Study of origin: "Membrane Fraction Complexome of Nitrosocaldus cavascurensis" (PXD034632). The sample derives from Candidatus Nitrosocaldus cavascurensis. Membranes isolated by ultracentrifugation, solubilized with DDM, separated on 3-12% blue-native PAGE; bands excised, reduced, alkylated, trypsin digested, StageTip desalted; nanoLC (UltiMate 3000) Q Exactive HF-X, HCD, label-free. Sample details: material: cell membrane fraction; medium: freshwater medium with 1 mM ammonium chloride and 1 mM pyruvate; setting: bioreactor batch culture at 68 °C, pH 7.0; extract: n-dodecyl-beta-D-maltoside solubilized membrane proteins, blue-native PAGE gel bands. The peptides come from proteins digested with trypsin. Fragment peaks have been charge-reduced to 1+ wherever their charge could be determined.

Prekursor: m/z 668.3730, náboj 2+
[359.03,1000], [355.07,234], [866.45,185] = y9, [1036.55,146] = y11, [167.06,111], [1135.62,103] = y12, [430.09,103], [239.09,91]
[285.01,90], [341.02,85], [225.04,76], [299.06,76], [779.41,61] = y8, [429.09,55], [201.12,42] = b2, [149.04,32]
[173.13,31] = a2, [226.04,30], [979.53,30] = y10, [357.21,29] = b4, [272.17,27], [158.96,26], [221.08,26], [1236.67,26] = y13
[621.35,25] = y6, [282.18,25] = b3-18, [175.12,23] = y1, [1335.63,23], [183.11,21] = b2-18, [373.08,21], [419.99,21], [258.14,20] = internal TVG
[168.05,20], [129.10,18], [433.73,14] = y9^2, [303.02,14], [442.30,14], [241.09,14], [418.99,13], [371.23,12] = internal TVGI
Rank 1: VTVGISGTGGGFKR
Probability correct: 0.99
Modifications: none
Molecular formula: C58H98N18O18
Precursor mass error: +0.6 ppm
Intensity explained: 26%
Cleavages seen: 8 of 13
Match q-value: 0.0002
Order not fixed by the main ion series: G7-T8, G9-K13